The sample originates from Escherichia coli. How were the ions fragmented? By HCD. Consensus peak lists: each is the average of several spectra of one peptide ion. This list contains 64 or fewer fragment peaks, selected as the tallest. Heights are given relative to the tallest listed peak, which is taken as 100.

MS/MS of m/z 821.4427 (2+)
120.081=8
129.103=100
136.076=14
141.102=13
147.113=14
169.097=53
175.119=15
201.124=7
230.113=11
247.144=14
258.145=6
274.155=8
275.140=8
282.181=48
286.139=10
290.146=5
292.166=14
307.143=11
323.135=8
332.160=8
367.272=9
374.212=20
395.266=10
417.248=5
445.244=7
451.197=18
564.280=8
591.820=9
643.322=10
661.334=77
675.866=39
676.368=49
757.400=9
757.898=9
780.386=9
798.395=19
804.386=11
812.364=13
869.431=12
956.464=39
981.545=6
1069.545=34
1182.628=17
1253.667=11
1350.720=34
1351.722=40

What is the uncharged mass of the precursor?
M = (m/z − 1.00728) × 2 = 1640.871 Da.

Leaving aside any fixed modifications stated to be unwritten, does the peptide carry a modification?
Yes: carbamidomethylation on C14.

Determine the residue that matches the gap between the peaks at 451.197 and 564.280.
The distance between the peaks is 113.083, which fits the residue mass of leucine or isoleucine (L/I), 113.084.

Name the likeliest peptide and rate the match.
KYPAIISAHPIGSC(+57.02)K, 0.99

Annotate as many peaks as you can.
147.113 -> y1; 307.143 -> y2; 451.197 -> y4; 564.280 -> y5; 661.334 -> y6; 798.395 -> y7; 869.431 -> y8; 956.464 -> y9; 1069.545 -> y10; 1182.628 -> y11; 591.820 -> y11++; 1253.667 -> y12; 1350.720 -> y13; 675.866 -> y13++; 757.400 -> y14++; 292.166 -> b2; 981.545 -> b9; 129.103 -> y1-H2O; 643.322 -> y6-H2O; 780.386 -> y7-H2O; 274.155 -> b2-H2O; 275.140 -> b2-NH3; 141.102 -> int PA-CO; 169.097 -> int PA; 201.124 -> int IS; 258.145 -> int IGS; 282.181 -> int PAI; 332.160 -> int YPA; 395.266 -> int PAII; 445.244 -> int YPAI; 136.076 -> immonium Y; 676.368 -> y13++ isotope; 757.898 -> y14++ isotope; 1351.722 -> y13 isotope

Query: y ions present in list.
y1, y2, y4, y5, y6, y7, y8, y9, y10, y11, y12, y13 and y14.

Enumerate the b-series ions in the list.
b2 and b9.

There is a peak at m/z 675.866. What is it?
The m/z 675.866 peak is y13++, meaning the last 13 residues (PAIISAHPIGSCK), charge 2+.